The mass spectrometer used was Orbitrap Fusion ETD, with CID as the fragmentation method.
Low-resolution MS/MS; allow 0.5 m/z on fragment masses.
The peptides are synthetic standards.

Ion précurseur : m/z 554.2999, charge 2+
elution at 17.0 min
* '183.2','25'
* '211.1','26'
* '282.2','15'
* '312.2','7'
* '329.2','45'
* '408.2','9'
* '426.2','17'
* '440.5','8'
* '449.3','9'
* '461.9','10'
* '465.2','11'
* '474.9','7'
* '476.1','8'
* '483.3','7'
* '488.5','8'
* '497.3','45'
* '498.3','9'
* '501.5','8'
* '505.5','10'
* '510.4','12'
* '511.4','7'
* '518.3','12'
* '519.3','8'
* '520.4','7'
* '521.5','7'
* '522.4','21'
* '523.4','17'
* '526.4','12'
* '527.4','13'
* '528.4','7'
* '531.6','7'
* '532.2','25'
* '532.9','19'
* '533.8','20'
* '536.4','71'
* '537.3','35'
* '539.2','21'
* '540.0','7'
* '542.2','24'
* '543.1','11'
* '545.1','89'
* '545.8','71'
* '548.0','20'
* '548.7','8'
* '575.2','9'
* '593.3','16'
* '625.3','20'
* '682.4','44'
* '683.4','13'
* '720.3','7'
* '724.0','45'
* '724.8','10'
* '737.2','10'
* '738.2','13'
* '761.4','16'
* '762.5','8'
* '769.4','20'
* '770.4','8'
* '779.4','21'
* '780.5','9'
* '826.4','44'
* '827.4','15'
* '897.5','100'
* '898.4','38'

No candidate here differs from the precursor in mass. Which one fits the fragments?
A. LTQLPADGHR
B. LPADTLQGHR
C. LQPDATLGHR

Select B (LPADTLQGHR). b and y ions with a match: 2 for A, 7 for B and 3 for C.

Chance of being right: 95%
Peak assignments:
y2 312.2
y4 497.3
y7 826.4
y8 897.5
y8++ 449.3
b2 211.1
b3 282.2
b8-NH3 779.4
a2 183.2
b6-H2O or y5-NH3 593.3
precursor-H2O++ 545.1
b8-NH3 M+1 780.5
y7 M+1 827.4
y8 M+1 898.4